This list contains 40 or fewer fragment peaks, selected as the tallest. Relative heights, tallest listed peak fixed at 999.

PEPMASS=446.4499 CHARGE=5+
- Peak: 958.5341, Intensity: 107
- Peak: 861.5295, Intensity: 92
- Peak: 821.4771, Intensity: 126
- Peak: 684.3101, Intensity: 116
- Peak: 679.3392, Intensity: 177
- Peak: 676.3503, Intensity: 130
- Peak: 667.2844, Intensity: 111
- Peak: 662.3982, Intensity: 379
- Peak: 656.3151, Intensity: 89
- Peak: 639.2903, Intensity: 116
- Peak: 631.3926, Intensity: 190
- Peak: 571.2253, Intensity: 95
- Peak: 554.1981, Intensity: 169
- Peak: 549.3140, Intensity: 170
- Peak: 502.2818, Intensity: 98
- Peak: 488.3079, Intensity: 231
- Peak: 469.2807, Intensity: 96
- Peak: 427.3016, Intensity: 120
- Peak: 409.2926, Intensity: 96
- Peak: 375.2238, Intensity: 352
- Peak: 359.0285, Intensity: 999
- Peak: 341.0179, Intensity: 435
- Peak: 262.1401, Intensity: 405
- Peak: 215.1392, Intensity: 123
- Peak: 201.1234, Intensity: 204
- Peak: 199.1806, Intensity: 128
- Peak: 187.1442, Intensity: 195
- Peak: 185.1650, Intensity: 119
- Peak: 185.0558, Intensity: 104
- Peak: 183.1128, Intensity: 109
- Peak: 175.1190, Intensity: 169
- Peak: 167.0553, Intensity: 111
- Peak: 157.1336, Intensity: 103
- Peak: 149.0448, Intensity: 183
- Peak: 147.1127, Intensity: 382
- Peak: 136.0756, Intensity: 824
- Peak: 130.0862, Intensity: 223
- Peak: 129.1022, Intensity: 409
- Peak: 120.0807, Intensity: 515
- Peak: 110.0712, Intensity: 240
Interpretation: GWSPNDLLENLKAKPYVKR - 0.60
Observed mass: 2227.213 Da
Fragment ions: 136.0756 is immonium Y; 175.1190 is y1+; 662.3982 is y5+; 861.5295 is y7+
Probable second peptide in the scan: DNFHGLYLLDK [z=3] - 147.1127 is y1+; 262.1401 is y2+; 375.2238 is y3+; 488.3079 is y4+; 571.2253 is b5+; 684.3101 is b6+; 821.4771 is y7+; 958.5341 is y8+

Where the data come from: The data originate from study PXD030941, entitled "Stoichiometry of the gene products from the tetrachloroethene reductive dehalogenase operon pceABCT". The digestion used trypsin. Instrument used: Orbitrap Exploris 480.